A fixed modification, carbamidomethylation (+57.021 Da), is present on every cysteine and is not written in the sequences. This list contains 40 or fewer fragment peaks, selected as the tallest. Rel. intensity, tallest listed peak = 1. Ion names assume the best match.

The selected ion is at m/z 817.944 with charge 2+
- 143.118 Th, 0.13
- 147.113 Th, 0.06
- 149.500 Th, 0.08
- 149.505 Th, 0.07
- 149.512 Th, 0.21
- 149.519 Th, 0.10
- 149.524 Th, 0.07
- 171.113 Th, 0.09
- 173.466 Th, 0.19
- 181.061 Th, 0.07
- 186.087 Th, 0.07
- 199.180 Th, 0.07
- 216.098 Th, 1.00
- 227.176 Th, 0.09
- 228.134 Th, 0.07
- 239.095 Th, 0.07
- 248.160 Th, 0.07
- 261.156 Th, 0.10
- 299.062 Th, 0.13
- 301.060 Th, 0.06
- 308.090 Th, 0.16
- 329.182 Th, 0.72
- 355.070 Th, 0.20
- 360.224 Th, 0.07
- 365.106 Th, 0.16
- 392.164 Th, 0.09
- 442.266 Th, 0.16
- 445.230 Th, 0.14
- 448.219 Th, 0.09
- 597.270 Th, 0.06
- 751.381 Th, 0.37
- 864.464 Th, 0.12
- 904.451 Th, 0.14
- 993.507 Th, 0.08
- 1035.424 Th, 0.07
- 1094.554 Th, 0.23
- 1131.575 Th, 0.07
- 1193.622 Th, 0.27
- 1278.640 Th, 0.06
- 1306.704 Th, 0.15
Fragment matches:
ion	m/z
y1	147.113
int II-CO	199.180
b2	216.098
int II	227.176
y2	261.156
b3	329.182
y3	360.224
int PYM	392.164
b4	442.266
y6	751.381
y7	864.464
y8	993.507
y9	1094.554
y10	1193.622
y11	1306.704
Proposed peptide: SQIIVTELPYMVNK
Posterior probability: 0.99
Molecular formula: C74H123N17O22S
Monoisotopic mass: 1633.8749 Da
Share of listed intensity explained: 58%
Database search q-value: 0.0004
Precursor neutral mass: 1633.873 Da

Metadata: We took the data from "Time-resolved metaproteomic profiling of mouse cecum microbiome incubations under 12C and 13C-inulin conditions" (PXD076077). Proteolytic enzyme: trypsin. Fragmentation was carried out by HCD, with Orbitrap Fusion as the instrument.